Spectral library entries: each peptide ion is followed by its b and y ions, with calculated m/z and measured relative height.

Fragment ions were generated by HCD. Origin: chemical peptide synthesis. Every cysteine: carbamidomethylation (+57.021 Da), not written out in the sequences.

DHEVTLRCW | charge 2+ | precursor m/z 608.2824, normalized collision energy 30
205.097	11.0 (y1)
253.093	100.0 (b2)
365.128	9.0 (y2)
382.136	62.0 (b3)
426.222	2.0 (b7^2)
481.204	12.0 (b4)
506.237	7.0 (b8^2)
521.229	13.0 (y3)
550.769	23.0 (y8^2)
582.252	4.0 (b5)
634.313	15.0 (y4)
735.361	55.0 (y5)
834.429	60.0 (y6)
851.437	4.0 (b7)
963.472	72.0 (y7)

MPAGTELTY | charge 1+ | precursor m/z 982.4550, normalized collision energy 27
182.081	2.0 (y1)
229.101	10.0 (b2)
283.129	11.0 (y2)
300.138	21.0 (b3)
357.159	14.0 (b4)
396.213	4.0 (y3)
458.207	35.0 (b5)
525.255	3.0 (y4)
587.249	100.0 (b6)
626.303	5.0 (y5)
683.325	7.0 (y6)
700.333	89.0 (b7)
754.362	6.0 (y7)
801.381	57.0 (b8)
851.415	47.0 (y8)

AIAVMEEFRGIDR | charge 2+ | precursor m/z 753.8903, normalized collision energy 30
175.119	100.0 (y1)
185.128	27.0 (b2)
256.166	54.0 (b3)
355.234	15.0 (b4)
382.214	19.0 (y6^2)
446.735	12.0 (y7^2)
460.251	16.0 (y4)
511.257	5.0 (y8^2)
576.777	7.0 (y9^2)
615.317	6.0 (b6)
626.311	10.0 (y10^2)
661.830	23.0 (y11^2)
744.360	19.0 (b7)
763.421	8.0 (y6)
1217.635	7.0 (b11)
1332.662	80.0 (b12)

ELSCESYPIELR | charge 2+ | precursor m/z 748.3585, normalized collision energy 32
175.119	13.0 (y1)
243.134	13.0 (b2)
288.203	15.0 (y2)
330.166	3.0 (b3)
417.246	11.0 (y3)
490.197	2.0 (b4)
530.330	4.0 (y4)
583.779	2.0 (y9^2)
627.382	100.0 (y5)
790.446	29.0 (y6)
877.478	55.0 (y7)
1006.520	31.0 (y8)
1166.551	17.0 (y9)
1253.583	31.0 (y10)

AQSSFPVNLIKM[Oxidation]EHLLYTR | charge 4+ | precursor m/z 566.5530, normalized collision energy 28
175.119	2.1 (y1)
200.103	38.5 (b2)
276.167	2.1 (y2)
287.135	5.2 (b3)
311.171	3.1 (y7^3)
401.732	2.1 (y6^2)
439.230	6.2 (y3)
516.285	4.2 (y12^3)
549.308	4.2 (y13^3)
552.314	10.4 (y4)
581.659	100.0 (y14^3)
603.819	9.4 (y9^2)
630.682	34.4 (y15^3)
659.692	13.5 (y16^3)
660.361	21.9 (y10^2)
663.349	2.1 (b17^3)
665.398	8.3 (y5)
688.703	62.5 (y17^3)
716.903	7.3 (y11^2)
773.924	22.9 (y12^2)
802.457	3.1 (y6)
823.458	8.3 (y13^2)
871.985	62.5 (y14^2)
945.519	5.2 (y15^2)
1078.535	2.1 (y8)
1206.630	2.1 (y9)

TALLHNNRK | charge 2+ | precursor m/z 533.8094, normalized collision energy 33
147.113	15.0 (y1)
173.092	100.0 (b2)
286.176	51.0 (b3)
303.214	4.0 (y2)
334.683	79.0 (y5^2)
382.706	4.0 (b7^2)
391.225	29.0 (y6^2)
399.260	2.0 (b4)
417.257	16.0 (y3)
447.767	23.0 (y7^2)
460.757	4.0 (b8^2)
483.286	13.0 (y8^2)
531.300	70.0 (y4)
536.319	3.0 (b5)

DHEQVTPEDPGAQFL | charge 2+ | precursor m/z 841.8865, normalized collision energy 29
132.102	13.0 (y1)
253.093	23.0 (b2)
279.170	56.0 (y2)
382.136	29.0 (b3)
407.229	9.0 (y3)
510.194	56.0 (b4)
526.220	4.0 (b9^2)
574.746	6.0 (b10^2)
603.257	11.0 (b11^2)
609.263	81.0 (b5)
632.340	66.0 (y6)
638.776	11.0 (b12^2)
702.805	5.0 (b13^2)
710.310	100.0 (b6)
747.367	9.0 (y7)
776.339	6.0 (b14^2)
807.363	2.0 (b7)
936.406	16.0 (b8)
973.463	25.0 (y9)
1051.433	69.0 (b9)
1074.510	6.0 (y10)
1148.485	2.0 (b10)
1205.507	9.0 (b11)
1276.544	24.0 (b12)
1404.603	19.0 (b13)

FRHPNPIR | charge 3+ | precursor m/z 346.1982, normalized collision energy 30
175.119	52.0 (y1)
193.132	11.0 (y3^2)
221.121	6.0 (b3^2)
298.679	10.0 (y5^2)
304.177	54.0 (b2)
326.669	13.0 (b5^2)
385.256	100.0 (y3)
441.236	48.0 (b3)
445.259	4.0 (y7^2)
499.299	35.0 (y4)
596.352	7.0 (y5)
652.331	4.0 (b5)

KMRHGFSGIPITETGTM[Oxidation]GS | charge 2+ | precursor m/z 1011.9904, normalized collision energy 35
106.050	3.0 (y1)
310.107	27.0 (y3)
411.154	10.0 (y4)
416.244	15.0 (b3)
468.176	6.0 (y5)
507.769	15.0 (b9^2)
553.303	10.0 (b4)
556.295	19.0 (b10^2)
569.224	21.0 (y6)
610.324	4.0 (b5)
612.837	12.0 (b11^2)
663.361	15.0 (b12^2)
727.882	9.0 (b13^2)
757.393	7.0 (b6)
778.406	9.0 (b14^2)
799.314	4.0 (y8)
844.425	7.0 (b7)
857.441	7.0 (b16^2)
901.446	39.0 (b8)
1009.451	12.0 (y10)
1014.530	100.0 (b9)
1111.583	6.0 (b10)
1224.667	20.0 (b11)
1325.715	4.0 (b12)
1454.757	6.0 (b13)

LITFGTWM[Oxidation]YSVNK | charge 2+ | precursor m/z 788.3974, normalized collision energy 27
147.113	7.0 (y1)
227.175	78.0 (b2)
261.156	29.0 (y2)
328.223	39.0 (b3)
360.224	10.0 (y3)
447.256	20.0 (y4)
472.221	3.0 (y7^2)
475.292	3.0 (b4)
522.745	2.0 (y8^2)
532.313	3.0 (b5)
551.255	4.0 (y9^2)
610.320	22.0 (y5)
624.790	21.0 (y10^2)
633.361	3.0 (b6)
675.313	39.0 (y11^2)
731.855	4.0 (y12^2)
757.355	23.0 (y6)
943.434	34.0 (y7)
966.475	1.0 (b8)
1044.482	25.0 (y8)
1101.503	100.0 (y9)
1129.539	2.0 (b9)
1248.572	46.0 (y10)
1349.620	90.0 (y11)
1462.703	2.0 (y12)

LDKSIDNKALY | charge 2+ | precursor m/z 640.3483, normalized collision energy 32
182.081	91.0 (y1)
229.118	52.8 (b2)
295.165	88.8 (y2)
357.213	40.5 (b3)
444.245	100.0 (b4)
457.751	27.0 (b8^2)
462.245	3.4 (y8^2)
493.269	97.8 (b9^2)
494.297	29.2 (y4)
526.293	76.4 (y9^2)
549.811	51.7 (b10^2)
557.329	28.1 (b5)
583.806	27.0 (y10^2)
608.340	39.3 (y5)
672.356	50.6 (b6)
723.367	44.9 (y6)
786.399	27.0 (b7)
836.451	29.2 (y7)
914.494	29.2 (b8)
923.483	58.4 (y8)
985.531	60.7 (b9)
1051.578	18.0 (y9)
1098.615	9.0 (b10)
1166.605	5.6 (y10)